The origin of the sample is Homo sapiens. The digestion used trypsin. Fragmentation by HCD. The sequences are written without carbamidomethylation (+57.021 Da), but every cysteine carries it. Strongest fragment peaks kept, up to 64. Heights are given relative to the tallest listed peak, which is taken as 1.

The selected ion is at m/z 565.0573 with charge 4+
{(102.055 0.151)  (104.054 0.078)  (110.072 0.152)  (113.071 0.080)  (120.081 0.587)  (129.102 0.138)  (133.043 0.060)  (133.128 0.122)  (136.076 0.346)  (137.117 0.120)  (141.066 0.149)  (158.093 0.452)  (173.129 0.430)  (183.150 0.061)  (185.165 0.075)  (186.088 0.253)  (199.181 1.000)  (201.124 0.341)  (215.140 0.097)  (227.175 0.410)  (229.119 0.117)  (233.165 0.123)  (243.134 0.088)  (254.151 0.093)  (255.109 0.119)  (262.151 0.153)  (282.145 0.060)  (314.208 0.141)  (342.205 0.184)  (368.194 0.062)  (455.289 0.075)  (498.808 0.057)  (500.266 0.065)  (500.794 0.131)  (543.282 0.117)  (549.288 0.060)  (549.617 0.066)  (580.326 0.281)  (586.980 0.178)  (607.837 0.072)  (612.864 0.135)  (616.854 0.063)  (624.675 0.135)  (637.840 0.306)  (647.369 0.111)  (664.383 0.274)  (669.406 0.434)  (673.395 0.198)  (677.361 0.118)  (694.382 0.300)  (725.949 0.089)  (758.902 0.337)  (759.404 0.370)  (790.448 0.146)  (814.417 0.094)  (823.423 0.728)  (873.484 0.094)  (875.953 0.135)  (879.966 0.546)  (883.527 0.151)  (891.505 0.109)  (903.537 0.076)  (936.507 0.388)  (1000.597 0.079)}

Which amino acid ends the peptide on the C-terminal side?
Arginine, i.e. R.

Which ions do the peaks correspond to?
y_2 +SR 262.151
y_9^2 580.326
y_10^2 +D 637.840
y_11^2 +L 694.382
y_12^2 +E 758.902
y_13^2 +E 823.423
y_13^3 549.288
y_14^2 +L 879.966
y_14^3 586.980
y_15^2 +L 936.507
y_15^3 624.675
b_2 +NA 186.088
y_13-18^2 814.417
b_3-18 255.109
b_4-18 368.194
a_2 158.093
int SIL 314.208
int LDL 342.205
E immonium 102.055
y_12^2 M+1 759.404

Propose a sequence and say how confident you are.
{"NASILLEELDLEKLREESR": 0.99}

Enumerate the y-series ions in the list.
y2, y9, y10, y11, y12, y13, y14 and y15.